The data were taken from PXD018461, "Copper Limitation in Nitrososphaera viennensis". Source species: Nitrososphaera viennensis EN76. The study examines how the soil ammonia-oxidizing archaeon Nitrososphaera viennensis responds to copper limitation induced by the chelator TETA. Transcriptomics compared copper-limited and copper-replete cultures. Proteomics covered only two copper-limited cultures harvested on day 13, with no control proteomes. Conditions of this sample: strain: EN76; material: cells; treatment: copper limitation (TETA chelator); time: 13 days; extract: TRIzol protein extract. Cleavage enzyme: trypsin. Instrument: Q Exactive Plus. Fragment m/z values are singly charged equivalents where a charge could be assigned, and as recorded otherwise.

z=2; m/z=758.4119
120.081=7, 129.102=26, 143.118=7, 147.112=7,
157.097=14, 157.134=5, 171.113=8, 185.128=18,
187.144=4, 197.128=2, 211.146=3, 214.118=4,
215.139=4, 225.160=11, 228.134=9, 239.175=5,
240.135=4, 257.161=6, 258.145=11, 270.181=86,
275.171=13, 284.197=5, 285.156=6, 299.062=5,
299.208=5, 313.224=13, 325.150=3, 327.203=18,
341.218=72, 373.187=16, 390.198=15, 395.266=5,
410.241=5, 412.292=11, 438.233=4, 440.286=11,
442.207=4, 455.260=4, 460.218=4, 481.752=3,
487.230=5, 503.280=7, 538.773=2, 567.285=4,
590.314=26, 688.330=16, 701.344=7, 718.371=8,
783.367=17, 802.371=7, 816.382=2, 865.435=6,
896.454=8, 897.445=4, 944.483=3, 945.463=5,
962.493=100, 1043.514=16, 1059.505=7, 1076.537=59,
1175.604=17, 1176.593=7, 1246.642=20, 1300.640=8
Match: GVIAVNPFQSIDQK
Reliability: 99%
Alternatives: none in contention
Mods: none; Elemental formula: C68H110N18O21; Calculated mass: 1514.8093 Da; Precursor mass error: -0.0 ppm; Intensity explained: 79%; Cleavages seen: 12 of 13; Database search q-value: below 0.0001; Protein match: pyruvate, phosphate dikinase (ppdK, A0A060HQ59); Location: 801-814; Organism: Nitrososphaera viennensis; Precursor neutral mass: 1514.809 Da; Order not fixed by the main ion series: G1-V2
Interpreted peaks: immonium F 120.081, a2 129.102, AV-CO internal 143.118, y1 147.112, b2 157.097, IA-CO internal 157.134, AV internal 171.113, IA internal 185.128, VN internal 214.118, y2-H2O 257.161, y2-NH3 258.145, b3 270.181, y2 275.171, VIA internal 284.197, AVN internal 285.156, a4 313.224, b4 341.218, PFQ internal 373.187, y3 390.198, a5 412.292, b5 440.286, PFQS internal 460.218, y8 2+ 481.752, NPFQ internal 487.230, y4 503.280, y9 2+ 538.773, y5 590.314, PFQSID internal 688.330, y6-NH3 701.344, y6 718.371, y7 865.435, y8-H2O 944.483, y8-NH3 945.463, y8 962.493, y9-NH3 1059.505, y9 1076.537, y10 1175.604, y11 1246.642